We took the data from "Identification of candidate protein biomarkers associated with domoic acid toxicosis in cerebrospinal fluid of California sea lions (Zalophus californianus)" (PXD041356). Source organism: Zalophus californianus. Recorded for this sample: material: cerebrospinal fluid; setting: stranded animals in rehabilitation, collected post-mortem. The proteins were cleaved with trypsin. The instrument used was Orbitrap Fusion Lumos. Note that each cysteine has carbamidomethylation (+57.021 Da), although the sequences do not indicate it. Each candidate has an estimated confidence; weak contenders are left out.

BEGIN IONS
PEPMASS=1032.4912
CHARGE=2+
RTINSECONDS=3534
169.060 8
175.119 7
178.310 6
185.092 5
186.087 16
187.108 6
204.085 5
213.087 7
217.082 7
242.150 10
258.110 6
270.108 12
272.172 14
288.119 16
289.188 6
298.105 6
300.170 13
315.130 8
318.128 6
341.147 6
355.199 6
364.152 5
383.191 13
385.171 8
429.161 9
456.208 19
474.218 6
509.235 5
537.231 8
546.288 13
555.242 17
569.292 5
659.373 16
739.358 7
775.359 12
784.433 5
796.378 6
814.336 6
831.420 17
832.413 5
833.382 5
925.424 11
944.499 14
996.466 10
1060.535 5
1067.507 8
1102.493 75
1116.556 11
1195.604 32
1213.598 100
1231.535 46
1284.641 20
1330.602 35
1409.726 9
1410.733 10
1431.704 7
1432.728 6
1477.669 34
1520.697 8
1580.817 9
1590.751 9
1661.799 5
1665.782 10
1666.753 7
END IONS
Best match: SVSEALFVEPTESGNNMPR (prob. 99%)
Chemical formula: C87H138N24O32S | Calculated mass: 2062.9630 Da | Error: +2.4 ppm | Cleavages seen: 10 of 18 | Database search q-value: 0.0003 | From protein: SPARC-like protein 1 (SPARCL1, A0A6J2DC08) | Order not shown by the fragments: S1-V2, S3-E4, P10-E12, S13-M17
Peaks accounted for: 175.119 (y1); 187.108 (b2); 270.108 (int SEA-H2O); 272.172 (y2); 288.119 (int SEA); 318.128 (int TES); 385.171 (b4-H2O); 456.208 (b5-H2O); 474.218 (b5); 569.292 (b6-H2O); 775.359 (y7); 1102.493 (y10); 1231.535 (y11); 1330.602 (y12); 1477.669 (y13); 1590.751 (y14); 1661.799 (y15)